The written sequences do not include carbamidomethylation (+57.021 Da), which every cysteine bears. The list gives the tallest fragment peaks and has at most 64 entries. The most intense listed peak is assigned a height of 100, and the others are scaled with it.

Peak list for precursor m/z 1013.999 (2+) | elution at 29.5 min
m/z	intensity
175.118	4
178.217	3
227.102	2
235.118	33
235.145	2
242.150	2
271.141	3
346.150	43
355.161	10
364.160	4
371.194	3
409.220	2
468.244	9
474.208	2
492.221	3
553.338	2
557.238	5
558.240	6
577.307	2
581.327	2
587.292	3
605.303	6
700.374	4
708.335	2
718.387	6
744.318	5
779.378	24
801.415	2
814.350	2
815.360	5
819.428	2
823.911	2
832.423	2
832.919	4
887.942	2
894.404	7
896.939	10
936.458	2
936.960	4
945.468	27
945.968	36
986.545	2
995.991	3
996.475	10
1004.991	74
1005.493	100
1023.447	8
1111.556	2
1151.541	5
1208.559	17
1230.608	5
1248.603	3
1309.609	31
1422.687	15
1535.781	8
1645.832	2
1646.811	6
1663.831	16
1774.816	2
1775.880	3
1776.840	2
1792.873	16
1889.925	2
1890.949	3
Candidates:
1. HPEQLITGKEDAANNYAR (99%)
Mods: none; Elemental formula: C86H135N27O30; Theoretical neutral mass: 2025.9868 Da; Matched intensity: 91%; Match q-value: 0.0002; Precursor neutral mass: 2025.983 Da; Stretches of unproven order: A13-N15, Y16-A17
Labelled peaks: [(175.12, "y(1) +R"), (409.22, "y(3) +YA"), (708.34, "y(6) +ANN"), (779.38, "y(7) +A"), (894.40, "y(8) +D"), (1023.45, "y(9) +E"), (1151.54, "y(10) +K"), (1208.56, "y(11) +G"), (1309.61, "y(12) +T"), (1422.69, "y(13) +I"), (1535.78, "y(14) +L"), (1663.83, "y(15) +Q"), (832.42, "y(15)²⁺"), (1792.87, "y(16) +E"), (896.94, "y(16)²⁺"), (1889.93, "y(17) +P"), (945.47, "y(17)²⁺"), (235.12, "b(2) +HP"), (364.16, "b(3) +E"), (492.22, "b(4) +Q"), (605.30, "b(5) +L"), (718.39, "b(6) +I"), (819.43, "b(7) +T"), (1248.60, "b(11)"), (1645.83, "y(15)-H2O"), (1646.81, "y(15)-NH3"), (823.91, "y(15)-NH3²⁺"), (887.94, "y(16)-H2O²⁺"), (936.46, "y(17)-H2O²⁺"), (936.96, "y(17)-NH3²⁺"), (346.15, "b(3)-H2O"), (474.21, "b(4)-H2O"), (587.29, "b(5)-H2O"), (700.37, "b(6)-H2O"), (801.42, "b(7)-H2O"), (986.55, "b(9)-H2O"), (1230.61, "b(11)-H2O"), (577.31, "a(5)"), (1004.99, "precursor-H2O²⁺"), (1005.49, "precursor-NH3²⁺"), (227.10, "int(PE)"), (242.15, "int(QL)"), (355.16, "int(PEQ)"), (371.19, "int(EQL)"), (468.24, "int(PEQL)"), (581.33, "int(PEQLI)"), (832.92, "y(15)²⁺ M+1"), (945.97, "y(17)²⁺ M+1")]

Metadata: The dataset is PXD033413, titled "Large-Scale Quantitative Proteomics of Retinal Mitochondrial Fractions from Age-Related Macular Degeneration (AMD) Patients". The sample was obtained from Homo sapiens. Sample details: material: retinal pigment epithelium, organelle-enriched fraction; clinical group: early AMD (Minnesota Grading System stage 2). Proteins were proteolysed with trypsin. For these measurements the instrument was Orbitrap Fusion Lumos.